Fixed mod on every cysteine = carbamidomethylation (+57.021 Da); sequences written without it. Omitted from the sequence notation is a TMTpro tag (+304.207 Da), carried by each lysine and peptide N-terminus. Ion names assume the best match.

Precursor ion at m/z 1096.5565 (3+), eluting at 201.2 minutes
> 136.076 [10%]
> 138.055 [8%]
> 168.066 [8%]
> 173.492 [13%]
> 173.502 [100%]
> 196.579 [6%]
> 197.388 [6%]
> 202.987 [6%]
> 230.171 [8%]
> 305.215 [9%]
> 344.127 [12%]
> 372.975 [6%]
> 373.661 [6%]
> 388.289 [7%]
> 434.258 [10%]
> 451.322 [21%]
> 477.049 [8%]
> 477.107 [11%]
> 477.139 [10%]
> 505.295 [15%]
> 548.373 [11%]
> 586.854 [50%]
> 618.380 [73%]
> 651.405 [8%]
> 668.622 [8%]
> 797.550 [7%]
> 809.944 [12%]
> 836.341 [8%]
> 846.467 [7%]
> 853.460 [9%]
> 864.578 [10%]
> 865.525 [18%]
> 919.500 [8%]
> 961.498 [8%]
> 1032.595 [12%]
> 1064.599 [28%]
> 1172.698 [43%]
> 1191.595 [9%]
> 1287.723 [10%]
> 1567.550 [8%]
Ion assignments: 451.322 y1; 548.373 y2; 1172.698 y7; 586.854 y7++; 1287.723 y8; 809.944 y11++; 853.460 y12++; 434.258 b1; 505.295 b2; 618.380 b3; 846.467 b5; 961.498 b6; 1191.595 b8; 344.127 int(PMD); 136.076 Y immonium; 305.215 whole tag
Peptide call: EALPMDTEVYESPYADPEEIRPK
Chance of being right: 99%
Runners-up: -
Modified residues: only the fixed ones | Elemental formula: C134[13C]14H229N29[15N]4O48S | Explained intensity: 49% | Bond coverage: 12 of 22 | Source protein: Tyrosine-protein kinase SYK (Syk, P48025) | Protein's organism: Mus musculus | Observed mass: 3286.648 Da

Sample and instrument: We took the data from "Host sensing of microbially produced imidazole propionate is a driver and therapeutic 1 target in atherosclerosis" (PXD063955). Sample species: Mus musculus. Protease for the digest: trypsin. The instrument was Orbitrap Fusion, and the fragmentation method was HCD.